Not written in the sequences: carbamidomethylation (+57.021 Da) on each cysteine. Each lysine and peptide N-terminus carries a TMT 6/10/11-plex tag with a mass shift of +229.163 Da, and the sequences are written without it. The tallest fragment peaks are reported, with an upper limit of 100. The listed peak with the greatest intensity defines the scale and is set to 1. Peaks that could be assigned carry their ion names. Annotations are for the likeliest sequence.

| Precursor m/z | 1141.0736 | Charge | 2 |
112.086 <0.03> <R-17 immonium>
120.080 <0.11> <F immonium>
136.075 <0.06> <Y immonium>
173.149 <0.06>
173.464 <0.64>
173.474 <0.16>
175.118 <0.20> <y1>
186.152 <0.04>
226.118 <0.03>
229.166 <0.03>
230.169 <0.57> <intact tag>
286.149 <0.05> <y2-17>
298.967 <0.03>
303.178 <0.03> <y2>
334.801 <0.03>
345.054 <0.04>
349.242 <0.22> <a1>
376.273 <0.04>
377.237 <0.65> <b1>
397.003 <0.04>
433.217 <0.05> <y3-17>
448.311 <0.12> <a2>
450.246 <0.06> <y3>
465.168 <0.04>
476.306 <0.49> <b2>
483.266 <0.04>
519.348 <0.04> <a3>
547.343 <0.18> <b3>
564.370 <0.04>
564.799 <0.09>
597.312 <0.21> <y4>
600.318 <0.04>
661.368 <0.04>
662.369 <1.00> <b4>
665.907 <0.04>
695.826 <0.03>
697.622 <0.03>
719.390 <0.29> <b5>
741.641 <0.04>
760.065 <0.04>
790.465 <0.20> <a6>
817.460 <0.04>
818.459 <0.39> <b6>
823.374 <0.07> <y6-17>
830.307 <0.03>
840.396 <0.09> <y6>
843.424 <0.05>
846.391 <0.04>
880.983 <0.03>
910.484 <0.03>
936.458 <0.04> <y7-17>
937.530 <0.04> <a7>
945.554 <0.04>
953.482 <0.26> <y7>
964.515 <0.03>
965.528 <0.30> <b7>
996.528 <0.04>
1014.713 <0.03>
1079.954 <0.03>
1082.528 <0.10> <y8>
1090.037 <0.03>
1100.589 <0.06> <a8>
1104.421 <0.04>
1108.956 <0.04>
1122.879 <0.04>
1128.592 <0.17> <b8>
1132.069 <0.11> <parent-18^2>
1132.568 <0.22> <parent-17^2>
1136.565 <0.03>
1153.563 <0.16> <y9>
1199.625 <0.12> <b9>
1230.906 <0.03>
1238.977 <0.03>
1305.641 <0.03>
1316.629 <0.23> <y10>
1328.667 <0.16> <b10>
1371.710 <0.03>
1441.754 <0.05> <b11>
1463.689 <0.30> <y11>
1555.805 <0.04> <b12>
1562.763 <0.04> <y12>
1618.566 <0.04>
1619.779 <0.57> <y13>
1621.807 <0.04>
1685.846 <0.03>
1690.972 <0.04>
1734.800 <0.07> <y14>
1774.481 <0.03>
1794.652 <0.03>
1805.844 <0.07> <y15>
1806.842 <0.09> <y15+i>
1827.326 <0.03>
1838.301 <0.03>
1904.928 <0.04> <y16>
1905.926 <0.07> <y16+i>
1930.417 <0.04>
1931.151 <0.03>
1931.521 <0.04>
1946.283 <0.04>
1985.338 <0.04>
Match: FVADGVFYAELNEFFQR (prob. 99%)
Elemental formula: C106[13C]4H154N23[15N]O29
Theoretical neutral mass: 2280.1418 Da
Precursor mass error: -4.0 ppm
Backbone bonds with an ion: 16 of 16
From protein: 40S ribosomal protein S3 (CTHT_0026360, G0S6I7)
Taxon: Chaetomium thermophilum
Order not shown by the fragments: none

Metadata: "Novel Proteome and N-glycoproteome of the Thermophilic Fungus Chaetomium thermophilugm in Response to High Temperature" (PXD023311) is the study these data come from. Sample from Thermochaetoides thermophila. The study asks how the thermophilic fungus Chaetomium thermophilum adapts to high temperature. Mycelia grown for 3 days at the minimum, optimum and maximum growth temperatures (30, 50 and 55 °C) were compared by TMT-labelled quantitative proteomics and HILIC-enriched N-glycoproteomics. Sample details: strain: CGMCC 3.17990; material: mycelium; medium: CCM medium; time: 3 days growth; temperature: 30, 50 and 55 °C mixed in one TMT set; fraction: 9. Protease for the digest: trypsin. Fragmentation by HCD; spectra measured on Q Exactive Plus.